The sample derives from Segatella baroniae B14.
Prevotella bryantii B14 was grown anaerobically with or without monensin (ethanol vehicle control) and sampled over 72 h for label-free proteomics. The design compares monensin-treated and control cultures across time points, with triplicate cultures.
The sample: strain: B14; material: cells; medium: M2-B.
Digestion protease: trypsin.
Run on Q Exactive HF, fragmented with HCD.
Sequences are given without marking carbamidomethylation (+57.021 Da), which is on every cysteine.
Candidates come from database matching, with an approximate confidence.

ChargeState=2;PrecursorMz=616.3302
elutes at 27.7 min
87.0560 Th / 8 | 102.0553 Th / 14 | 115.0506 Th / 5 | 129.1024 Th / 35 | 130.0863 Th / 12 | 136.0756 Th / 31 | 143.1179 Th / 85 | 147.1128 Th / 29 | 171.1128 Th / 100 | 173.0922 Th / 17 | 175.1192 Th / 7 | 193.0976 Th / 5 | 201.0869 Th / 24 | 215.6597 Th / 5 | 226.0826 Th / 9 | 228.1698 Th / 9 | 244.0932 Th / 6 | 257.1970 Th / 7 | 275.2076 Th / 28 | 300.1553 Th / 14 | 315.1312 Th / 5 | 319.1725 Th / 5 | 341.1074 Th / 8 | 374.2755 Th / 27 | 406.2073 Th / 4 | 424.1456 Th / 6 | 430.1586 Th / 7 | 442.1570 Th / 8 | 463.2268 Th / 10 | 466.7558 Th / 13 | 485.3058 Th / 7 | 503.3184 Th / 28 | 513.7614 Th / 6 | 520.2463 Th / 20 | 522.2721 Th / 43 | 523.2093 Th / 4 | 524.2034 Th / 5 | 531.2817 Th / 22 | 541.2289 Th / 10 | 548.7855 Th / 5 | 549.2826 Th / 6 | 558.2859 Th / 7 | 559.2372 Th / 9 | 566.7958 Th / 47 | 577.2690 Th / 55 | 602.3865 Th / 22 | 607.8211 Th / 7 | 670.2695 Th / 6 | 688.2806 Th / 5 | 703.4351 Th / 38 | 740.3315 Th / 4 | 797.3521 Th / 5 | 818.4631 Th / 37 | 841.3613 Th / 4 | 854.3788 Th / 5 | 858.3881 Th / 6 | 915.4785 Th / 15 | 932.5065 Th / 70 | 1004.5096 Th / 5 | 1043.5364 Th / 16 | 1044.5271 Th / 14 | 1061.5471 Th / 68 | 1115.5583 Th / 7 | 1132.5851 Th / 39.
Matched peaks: {"y1": 147.1128, "y2": 275.2076, "y3": 374.2755, "y4": 503.3184, "y5": 602.3865, "y6": 703.4351, "y7": 818.4631, "y8": 932.5065, "y8++": 466.7558, "y9": 1061.5471, "y9++": 531.2817, "y10": 1132.5851, "y10++": 566.7958, "b2": 171.1128, "b3": 300.1553, "b8": 858.3881, "y1-H2O": 129.1024, "y1-NH3": 130.0863, "y2-H2O": 257.1970, "y4-H2O": 485.3058, "y8-NH3": 915.4785, "y9-H2O": 1043.5364, "y9-NH3": 1044.5271, "y9-H2O++": 522.2721, "y10-NH3": 1115.5583, "y10-NH3++": 558.2859, "b8-NH3": 841.3613, "a2": 143.1179, "precursor-NH3++": 607.8211, "int(AE-CO)": 173.0922, "int(AE)": 201.0869, "int(EN-H2O)": 226.0826, "int(VK)": 228.1698, "int(EN)": 244.0932, "int(AEN)": 315.1312, "int(AEND)": 430.1586, "immonium N": 87.0560, "immonium E": 102.0553}
Hits:
- VAENDTVEVKK (0.99)
PTMs: none | Calculated mass: 1230.6456 Da | Matched intensity: 79% | Bonds covered: 10 of 10 | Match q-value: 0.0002 | Protein: Deoxyribose-phosphate aldolase (deoC, D8DXN3) | Protein positions: 59-69 | Protein's organism: Segatella baroniae